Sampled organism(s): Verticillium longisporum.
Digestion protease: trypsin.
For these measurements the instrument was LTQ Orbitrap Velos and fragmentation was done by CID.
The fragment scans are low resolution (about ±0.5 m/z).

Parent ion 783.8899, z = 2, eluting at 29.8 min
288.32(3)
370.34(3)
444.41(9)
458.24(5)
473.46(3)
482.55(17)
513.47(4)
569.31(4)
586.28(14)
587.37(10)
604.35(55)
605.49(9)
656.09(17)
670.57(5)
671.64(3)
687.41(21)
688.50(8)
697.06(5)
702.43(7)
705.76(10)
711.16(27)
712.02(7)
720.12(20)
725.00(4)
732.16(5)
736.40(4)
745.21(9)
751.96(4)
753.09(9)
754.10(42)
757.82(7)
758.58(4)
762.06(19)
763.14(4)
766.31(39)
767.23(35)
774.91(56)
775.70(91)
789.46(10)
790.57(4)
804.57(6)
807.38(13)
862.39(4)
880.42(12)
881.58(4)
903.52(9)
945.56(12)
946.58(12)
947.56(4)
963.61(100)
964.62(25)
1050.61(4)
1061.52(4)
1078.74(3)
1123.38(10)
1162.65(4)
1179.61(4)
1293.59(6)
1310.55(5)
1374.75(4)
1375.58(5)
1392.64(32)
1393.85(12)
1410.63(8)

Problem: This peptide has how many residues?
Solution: Residue count: 12.

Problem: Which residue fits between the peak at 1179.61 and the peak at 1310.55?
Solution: For a gap of 130.94, the match is methionine (M), with residue mass 131.04.

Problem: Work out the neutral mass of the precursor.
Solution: The calculation (m/z − 1.00728) × 2 returns 1565.765 Da.

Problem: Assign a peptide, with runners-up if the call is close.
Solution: KQMTDFENELRR
Confidence: 99%
Next best: none found

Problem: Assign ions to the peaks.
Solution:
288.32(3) unknown
370.34(3) b3-18
444.41(9) y3
458.24(5) unknown
473.46(3) unknown
482.55(17) y7^2
513.47(4) unknown
569.31(4) unknown
586.28(14) b5-18
587.37(10) unknown
604.35(55) b5
605.49(9) b5 isotope
656.09(17) y10^2
670.57(5) unknown
671.64(3) unknown
687.41(21) y5
688.50(8) y5 isotope
697.06(5) unknown
702.43(7) unknown
705.76(10) unknown
711.16(27) unknown
712.02(7) unknown
720.12(20) y11^2
725.00(4) unknown
732.16(5) unknown
736.40(4) unknown
745.21(9) unknown
751.96(4) unknown
753.09(9) unknown
754.10(42) unknown
757.82(7) unknown
758.58(4) unknown
762.06(19) unknown
763.14(4) unknown
766.31(39) unknown
767.23(35) unknown
774.91(56) precursor-18^2
775.70(91) unknown
789.46(10) unknown
790.57(4) unknown
804.57(6) unknown
807.38(13) unknown
862.39(4) b7-18
880.42(12) b7
881.58(4) b7 isotope
903.52(9) unknown
945.56(12) y7-18
946.58(12) y7-17
947.56(4) y7-17 isotope
963.61(100) y7
964.62(25) y7 isotope
1050.61(4) unknown
1061.52(4) y8-17
1078.74(3) unknown
1123.38(10) b9
1162.65(4) y9-17
1179.61(4) y9
1293.59(6) y10-17
1310.55(5) y10
1374.75(4) b11-18
1375.58(5) b11-17
1392.64(32) b11
1393.85(12) unknown
1410.63(8) unknown